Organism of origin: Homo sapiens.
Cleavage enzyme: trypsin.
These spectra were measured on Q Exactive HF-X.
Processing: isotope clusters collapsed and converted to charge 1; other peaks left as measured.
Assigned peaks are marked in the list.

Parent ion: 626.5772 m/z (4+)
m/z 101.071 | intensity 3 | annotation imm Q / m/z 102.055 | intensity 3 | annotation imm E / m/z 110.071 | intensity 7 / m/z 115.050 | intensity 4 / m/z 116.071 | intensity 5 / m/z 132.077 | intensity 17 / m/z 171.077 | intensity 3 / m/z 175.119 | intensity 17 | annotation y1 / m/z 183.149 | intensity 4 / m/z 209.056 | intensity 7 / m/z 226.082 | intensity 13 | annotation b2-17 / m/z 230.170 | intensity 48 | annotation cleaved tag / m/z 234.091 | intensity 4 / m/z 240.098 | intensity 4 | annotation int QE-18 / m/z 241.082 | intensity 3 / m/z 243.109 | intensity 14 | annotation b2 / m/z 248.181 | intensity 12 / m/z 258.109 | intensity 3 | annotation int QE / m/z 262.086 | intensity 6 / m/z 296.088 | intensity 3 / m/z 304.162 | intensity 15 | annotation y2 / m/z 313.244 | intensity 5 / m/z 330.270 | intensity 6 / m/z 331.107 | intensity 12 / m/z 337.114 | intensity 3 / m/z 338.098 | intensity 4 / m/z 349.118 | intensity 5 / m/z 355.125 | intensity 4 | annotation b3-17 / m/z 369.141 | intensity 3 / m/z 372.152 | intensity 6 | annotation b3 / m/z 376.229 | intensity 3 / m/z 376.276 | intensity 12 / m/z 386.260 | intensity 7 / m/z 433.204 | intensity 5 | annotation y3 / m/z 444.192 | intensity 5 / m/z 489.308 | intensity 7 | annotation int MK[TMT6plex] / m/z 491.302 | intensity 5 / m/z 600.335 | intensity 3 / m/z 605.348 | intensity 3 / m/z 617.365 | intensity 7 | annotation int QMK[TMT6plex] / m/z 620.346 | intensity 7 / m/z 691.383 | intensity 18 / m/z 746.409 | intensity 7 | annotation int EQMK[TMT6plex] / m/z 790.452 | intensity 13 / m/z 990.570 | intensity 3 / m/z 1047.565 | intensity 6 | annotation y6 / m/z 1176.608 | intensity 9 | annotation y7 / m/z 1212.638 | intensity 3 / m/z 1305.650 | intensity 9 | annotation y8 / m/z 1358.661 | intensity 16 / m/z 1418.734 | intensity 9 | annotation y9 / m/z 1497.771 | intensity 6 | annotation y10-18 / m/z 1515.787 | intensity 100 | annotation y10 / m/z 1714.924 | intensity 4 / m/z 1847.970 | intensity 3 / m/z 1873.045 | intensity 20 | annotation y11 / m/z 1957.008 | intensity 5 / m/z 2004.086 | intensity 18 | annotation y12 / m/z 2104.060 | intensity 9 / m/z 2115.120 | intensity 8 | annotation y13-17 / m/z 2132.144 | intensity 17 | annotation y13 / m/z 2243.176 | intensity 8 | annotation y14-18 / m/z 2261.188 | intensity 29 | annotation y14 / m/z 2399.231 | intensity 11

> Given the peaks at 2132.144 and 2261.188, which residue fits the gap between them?
Taking the difference yields 129.044, in agreement with glutamate (E), residue mass 129.043.

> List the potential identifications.
NQEQMK[TMT6plex]PLEEK[TMT6plex]QEEER
Confidence: 99%

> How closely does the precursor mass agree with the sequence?
The calculated m/z comes out at 626.5770, for an error of +0.3 ppm.

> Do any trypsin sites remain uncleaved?
1 missed: after K11.